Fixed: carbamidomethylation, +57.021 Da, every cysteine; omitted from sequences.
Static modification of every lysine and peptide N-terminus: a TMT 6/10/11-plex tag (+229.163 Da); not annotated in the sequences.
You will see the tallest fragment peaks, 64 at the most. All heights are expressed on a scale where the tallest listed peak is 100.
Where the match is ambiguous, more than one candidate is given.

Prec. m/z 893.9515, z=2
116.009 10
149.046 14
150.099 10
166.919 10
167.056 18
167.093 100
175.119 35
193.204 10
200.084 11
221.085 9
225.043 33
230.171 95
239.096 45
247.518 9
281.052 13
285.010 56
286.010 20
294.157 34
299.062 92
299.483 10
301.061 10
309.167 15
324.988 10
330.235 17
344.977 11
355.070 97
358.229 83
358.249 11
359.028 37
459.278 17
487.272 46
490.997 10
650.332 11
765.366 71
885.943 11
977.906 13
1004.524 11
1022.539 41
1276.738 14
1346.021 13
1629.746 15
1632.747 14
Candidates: {"QEYDEM(+15.99)VAEAK": "90%"}
Modified residues: oxidation on M6
Precursor mass error: +1.3 ppm
Matched intensity: 32%
Backbone bonds with an ion: 4 of 10
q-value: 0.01
Taxon: Mus musculus
Measured neutral mass: 1785.888 Da
Order not shown by the fragments: E5-K11
Fragment matches: [(230.171, "whole tag"), (330.235, "a1"), (358.229, "b1"), (459.278, "a2"), (487.272, "b2"), (650.332, "b3"), (765.366, "b4"), (1004.524, "y7-H2O"), (1022.539, "y7")]

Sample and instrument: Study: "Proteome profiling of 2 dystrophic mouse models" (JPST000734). The sample is from Mus musculus. Experimental condition: strain: C57BL/6 background; material: tibialis anterior muscle; health: mixed: healthy and Duchenne muscular dystrophy models; time: 80 weeks of age; multiplexed genotypes: wild type, mdx, mdx52 (3 mice each); fraction: IEF fraction 60. Proteins were proteolysed with trypsin. Acquired on Q Exactive with HCD.